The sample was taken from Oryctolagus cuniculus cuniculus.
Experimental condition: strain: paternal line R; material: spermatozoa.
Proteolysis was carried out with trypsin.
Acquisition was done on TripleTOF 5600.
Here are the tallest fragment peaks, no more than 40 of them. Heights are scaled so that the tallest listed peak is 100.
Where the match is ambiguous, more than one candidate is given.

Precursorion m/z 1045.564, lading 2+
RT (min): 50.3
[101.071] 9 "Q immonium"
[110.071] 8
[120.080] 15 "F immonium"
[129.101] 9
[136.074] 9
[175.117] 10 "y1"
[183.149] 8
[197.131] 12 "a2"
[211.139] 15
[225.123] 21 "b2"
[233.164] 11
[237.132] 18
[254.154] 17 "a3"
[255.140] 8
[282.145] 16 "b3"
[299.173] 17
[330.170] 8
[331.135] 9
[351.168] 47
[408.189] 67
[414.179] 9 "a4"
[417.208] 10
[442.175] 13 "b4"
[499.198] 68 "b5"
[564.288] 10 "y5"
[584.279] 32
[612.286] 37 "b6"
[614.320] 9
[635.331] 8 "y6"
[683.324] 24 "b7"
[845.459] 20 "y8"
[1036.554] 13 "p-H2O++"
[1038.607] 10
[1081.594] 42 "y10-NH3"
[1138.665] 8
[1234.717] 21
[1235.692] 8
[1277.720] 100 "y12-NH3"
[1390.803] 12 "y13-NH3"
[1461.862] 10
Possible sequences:
  (-17.03)-QLGC(+57.02)GLALPVPRPLAFGQGR, probability 99%
Modified residues: cyclisation to pyroglutamate on the N-terminus and carbamidomethylation on C4
Formula: C94H152N28O24S
Explained intensity: 57%
Bond coverage: 10 of 19
From protein: Scavenger receptor cysteine rich family member with 4 domains (SSC4D, A0A5F9D5T2)
Residues: 276-295
Precursor neutral mass: 2089.113 Da
Residues whose order the peaks leave open: Q1-L2, L8-R12, P13-L14, F16-G19